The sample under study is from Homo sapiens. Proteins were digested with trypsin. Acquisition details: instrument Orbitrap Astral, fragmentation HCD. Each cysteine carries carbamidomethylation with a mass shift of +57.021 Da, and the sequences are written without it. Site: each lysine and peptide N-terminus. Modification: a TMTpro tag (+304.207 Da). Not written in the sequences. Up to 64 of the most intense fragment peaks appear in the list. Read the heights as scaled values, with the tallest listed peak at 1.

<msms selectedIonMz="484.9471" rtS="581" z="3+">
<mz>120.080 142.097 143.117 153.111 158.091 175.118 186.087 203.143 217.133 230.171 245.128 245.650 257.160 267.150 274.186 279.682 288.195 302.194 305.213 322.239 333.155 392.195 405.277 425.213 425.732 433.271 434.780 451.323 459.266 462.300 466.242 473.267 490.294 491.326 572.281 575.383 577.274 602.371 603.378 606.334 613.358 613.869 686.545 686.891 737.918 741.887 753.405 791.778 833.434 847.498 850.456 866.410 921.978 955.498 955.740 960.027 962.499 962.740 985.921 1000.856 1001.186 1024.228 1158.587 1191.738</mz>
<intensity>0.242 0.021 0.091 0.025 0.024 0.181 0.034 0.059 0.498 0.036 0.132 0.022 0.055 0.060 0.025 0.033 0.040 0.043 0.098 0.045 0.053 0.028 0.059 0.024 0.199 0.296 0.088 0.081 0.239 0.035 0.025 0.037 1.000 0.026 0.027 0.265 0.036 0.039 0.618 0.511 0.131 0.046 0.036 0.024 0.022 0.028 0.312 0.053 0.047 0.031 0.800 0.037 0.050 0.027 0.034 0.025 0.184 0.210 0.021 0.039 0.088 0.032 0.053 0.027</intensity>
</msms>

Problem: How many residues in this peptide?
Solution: It has 10 residues.

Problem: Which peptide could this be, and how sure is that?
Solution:
  QGIPFFGQVR (very high)

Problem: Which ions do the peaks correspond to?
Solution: 490.29 -> b2 | 850.46 -> y7 | 603.38 -> b3 | 606.33 -> y5 | 217.13 -> int(PF-CO) | 753.41 -> y6 | 433.27 -> b1 | 575.38 -> a3 | 120.08 -> imm(F) | 459.27 -> y4 | 425.73 -> y7 2+ | 175.12 -> y1 | 245.13 -> int(PF) | 305.21 -> tag ion | 405.28 -> a1 | 257.16 -> y2-NH3 | 333.16 -> int(FGQ) | 833.43 -> y7-NH3 | 473.27 -> b2-NH3 | 577.27 -> int(PFFGQ) | 462.30 -> a2 | 186.09 -> int(GQ) | 847.50 -> b5 | 392.20 -> int(PFF) | 274.19 -> y2 | 158.09 -> y1-NH3

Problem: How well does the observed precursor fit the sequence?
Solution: Calculated m/z: 484.9476; error: -1.0 ppm.

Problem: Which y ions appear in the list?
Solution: y1, y2, y4, y5, y6 and y7.